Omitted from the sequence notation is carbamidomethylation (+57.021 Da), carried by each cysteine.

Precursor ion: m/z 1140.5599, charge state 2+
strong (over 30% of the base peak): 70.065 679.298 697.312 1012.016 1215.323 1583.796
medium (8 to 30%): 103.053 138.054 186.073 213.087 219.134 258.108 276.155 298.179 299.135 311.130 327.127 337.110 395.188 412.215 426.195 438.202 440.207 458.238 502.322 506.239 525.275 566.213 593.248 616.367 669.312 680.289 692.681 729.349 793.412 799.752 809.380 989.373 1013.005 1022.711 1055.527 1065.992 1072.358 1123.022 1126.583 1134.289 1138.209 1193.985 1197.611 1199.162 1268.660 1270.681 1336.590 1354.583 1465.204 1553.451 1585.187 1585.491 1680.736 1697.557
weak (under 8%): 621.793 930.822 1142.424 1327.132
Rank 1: EQPDNIPAFAAAYFENLLEK, probability 90%
PTMs: none | Chemical formula: C105H154N24O33 | Monoisotopic mass: 2279.1110 Da | Bonds covered: 9 of 19 | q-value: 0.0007 | Protein: Sperm surface protein Sp17 (SPA17, F6U860) | Position in protein: 30-49
Peaks accounted for:
ion	m/z
immonium P	70.065
internal PD	213.087
b2	258.108
y2	276.155
internal PDN	327.127
internal PAFAA	458.238
y4	502.322
b5-H2O	566.213
y5	616.367
b6-H2O	679.298
b6-NH3	680.289
b6	697.312
y18^2	1012.016
y8	1055.527
y9	1126.583
y10	1197.611
y11	1268.660
y14	1583.796

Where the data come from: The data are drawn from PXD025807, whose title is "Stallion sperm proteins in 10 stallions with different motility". Sample source (organism): Equus caballus. Experimental condition: material: spermatozoa; method: reversed-phase UHPLC, positive ESI, Q-TOF, auto MS/MS, label-free. Protease used: trypsin. Ion dissociation was performed by CID.